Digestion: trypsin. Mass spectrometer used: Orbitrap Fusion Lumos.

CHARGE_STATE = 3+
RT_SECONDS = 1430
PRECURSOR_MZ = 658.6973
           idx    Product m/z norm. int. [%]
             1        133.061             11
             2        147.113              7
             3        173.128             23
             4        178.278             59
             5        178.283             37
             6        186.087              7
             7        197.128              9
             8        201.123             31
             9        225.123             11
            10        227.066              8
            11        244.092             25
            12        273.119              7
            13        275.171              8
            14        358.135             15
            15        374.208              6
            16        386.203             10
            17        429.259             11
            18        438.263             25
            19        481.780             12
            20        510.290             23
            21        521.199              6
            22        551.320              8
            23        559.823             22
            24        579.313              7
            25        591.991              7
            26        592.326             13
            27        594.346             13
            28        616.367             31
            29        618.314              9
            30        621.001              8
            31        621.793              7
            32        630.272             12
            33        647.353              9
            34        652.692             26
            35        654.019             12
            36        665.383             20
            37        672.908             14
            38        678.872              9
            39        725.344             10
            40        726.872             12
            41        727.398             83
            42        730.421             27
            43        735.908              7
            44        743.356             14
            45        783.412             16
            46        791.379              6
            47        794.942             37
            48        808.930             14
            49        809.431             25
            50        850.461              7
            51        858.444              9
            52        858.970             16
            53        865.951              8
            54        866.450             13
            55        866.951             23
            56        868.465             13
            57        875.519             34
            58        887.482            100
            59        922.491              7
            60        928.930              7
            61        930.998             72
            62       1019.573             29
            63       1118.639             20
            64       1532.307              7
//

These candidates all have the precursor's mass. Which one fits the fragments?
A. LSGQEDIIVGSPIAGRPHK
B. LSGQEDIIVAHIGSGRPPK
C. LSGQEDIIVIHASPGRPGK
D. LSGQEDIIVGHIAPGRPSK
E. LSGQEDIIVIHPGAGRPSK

Answer A: LSGQEDIIVGSPIAGRPHK. The counts of b and y ions that match are 21 for A, 17 for B, 16 for C, 17 for D and 16 for E.

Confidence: 99%
Interpreted peaks: y1 147.113; a2 173.128; internal-GQ 186.087; b2 201.123; internal-SGQ 273.119; b4 386.203; y8^2 438.263; y9^2 481.780; y10^2 510.290; y11^2 559.823; y17^3 591.991; y17^3 M+1 592.326; y5 594.346; y12^2 616.367; y18^3 621.001; b6 630.272; parent-H2O^3 652.692; y6 665.383; y13^2 672.908; b7-H2O 725.344; y14^2 730.421; b7 743.356; y15^2 794.942; y16-NH3^2 850.461; y16^2 858.970; y8 875.519; y17^2 887.482; y18-NH3^2 922.491; y18^2 930.998; y10 1019.573; y11 1118.639